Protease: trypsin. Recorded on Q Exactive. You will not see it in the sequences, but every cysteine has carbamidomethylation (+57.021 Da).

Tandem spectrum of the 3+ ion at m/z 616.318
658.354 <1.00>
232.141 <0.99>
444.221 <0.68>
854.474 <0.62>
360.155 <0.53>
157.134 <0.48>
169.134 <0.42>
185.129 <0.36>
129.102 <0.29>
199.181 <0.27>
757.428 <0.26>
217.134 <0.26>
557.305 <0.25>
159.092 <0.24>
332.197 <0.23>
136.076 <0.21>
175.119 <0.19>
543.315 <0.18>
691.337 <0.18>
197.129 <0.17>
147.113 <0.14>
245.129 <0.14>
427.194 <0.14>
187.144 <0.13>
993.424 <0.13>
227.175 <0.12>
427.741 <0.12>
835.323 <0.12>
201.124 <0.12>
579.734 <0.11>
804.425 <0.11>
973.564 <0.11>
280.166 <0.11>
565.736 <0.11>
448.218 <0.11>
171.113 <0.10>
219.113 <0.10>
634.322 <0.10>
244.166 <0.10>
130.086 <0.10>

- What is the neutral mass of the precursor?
  1845.932 Da, found by subtracting 1.00728 from the m/z and multiplying the difference by 3.

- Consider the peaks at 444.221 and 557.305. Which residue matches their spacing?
  Difference 113.084, in line with leucine or isoleucine (L/I) (residue mass 113.084).

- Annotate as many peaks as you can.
  y(1) +R 175.119; y(2) +G 232.141; y(4) +PD 444.221; y(5) +L 557.305; y(6) +T 658.354; y(7) +V 757.428; y(8) +P 854.474; y(8)²⁺ 427.741; b(2) +AI 185.129; b(3) +F 332.197; b(7) 634.322; y(4)-NH3 427.194; a(2) 157.134; int(PV-CO) 169.134; int(PV) 197.129; int(VT) 201.124; int(PF-CO) 217.134; int(FA) 219.113; int(PF) 245.129; int(PFD) 360.155

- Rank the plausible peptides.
  AIFASGSPFDPVTLPDGR (0.99)

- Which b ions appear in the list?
  b2, b3 and b7.